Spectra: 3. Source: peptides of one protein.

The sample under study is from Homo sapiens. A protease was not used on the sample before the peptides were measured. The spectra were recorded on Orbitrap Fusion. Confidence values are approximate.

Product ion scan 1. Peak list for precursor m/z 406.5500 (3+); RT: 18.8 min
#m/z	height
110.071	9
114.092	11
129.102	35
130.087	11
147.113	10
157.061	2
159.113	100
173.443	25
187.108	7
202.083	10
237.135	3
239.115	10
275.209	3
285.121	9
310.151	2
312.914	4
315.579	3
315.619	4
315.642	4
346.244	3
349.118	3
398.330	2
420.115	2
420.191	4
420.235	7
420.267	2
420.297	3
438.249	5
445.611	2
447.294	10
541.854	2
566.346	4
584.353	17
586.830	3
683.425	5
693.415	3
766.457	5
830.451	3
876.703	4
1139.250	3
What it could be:
* SVSNM[+15.9949]VHTAKK 0.99
Peak identities: y1 147.113, y2 275.209, y3 346.244, y4 447.294, y5 584.353, y6 683.425, y7 830.451, b2 187.108, y1-H2O 129.102, y1-NH3 130.087, y5-H2O 566.346, y7-CH4SO 766.457, a2 159.113, int(SN) 202.083, int(VH) 237.135, int(HT) 239.115, int(HTA) 310.151, int(SNM[+15.9949]) 349.118, int(HTAK) 438.249, immonium H 110.071

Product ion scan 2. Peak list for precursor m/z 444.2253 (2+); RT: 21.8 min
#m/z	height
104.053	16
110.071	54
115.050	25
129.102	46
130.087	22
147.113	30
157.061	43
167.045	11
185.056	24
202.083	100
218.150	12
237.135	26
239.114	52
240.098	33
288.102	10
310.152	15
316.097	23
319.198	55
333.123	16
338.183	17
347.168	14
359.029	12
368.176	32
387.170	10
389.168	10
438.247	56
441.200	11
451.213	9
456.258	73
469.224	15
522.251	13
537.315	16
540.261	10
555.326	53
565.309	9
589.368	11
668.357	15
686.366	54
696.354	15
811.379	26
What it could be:
* SNMVHTAK 0.99
Peak identities: y1 147.113, y2 218.150, y3 319.198, y4 456.258, y5 555.326, y6 686.366, b2 202.083, b3 333.123, y1-H2O 129.102, y1-NH3 130.087, y4-H2O 438.247, y5-H2O 537.315, y6-H2O 668.357, b2-NH3 185.056, b3-NH3 316.097, int(VH) 237.135, int(HT) 239.114, int(HTA) 310.152, int(VHT) 338.183, int(MVH) 368.176, int(MVHT) 469.224, immonium M 104.053, immonium H 110.071

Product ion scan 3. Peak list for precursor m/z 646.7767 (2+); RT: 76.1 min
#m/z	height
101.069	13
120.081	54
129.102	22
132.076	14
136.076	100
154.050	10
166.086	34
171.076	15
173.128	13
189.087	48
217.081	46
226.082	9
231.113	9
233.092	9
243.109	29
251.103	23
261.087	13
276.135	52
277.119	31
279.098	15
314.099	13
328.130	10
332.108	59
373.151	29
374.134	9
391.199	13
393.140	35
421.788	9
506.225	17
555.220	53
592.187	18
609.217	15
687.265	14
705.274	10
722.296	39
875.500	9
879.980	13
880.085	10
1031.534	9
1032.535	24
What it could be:
* SEDYNLYNQF 0.99
Peak identities: y1 166.086, b2 217.081, b3 332.108, b5 609.217, b6 722.296, y2-H2O 276.135, y2-NH3 277.119, b3-H2O 314.099, b5-NH3 592.187, b6-NH3 705.274, a2 189.087, int(NQ) 243.109, int(DY-CO) 251.103, int(DY) 279.098, int(YNL) 391.199, int(DYN) 393.140, int(DYNL) 506.225, immonium Q 101.069, immonium F 120.081, immonium Y 136.076

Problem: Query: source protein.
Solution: Rab3 GTPase-activating protein catalytic subunit (RAB3GAP1, Q15042).

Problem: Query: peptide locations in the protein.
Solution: SVSNMVHTAKK (379-389), SNMVHTAK (381-388), SEDYNLYNQF (439-448).

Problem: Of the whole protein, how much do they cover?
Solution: 21 of 981 amino acid residues (2%).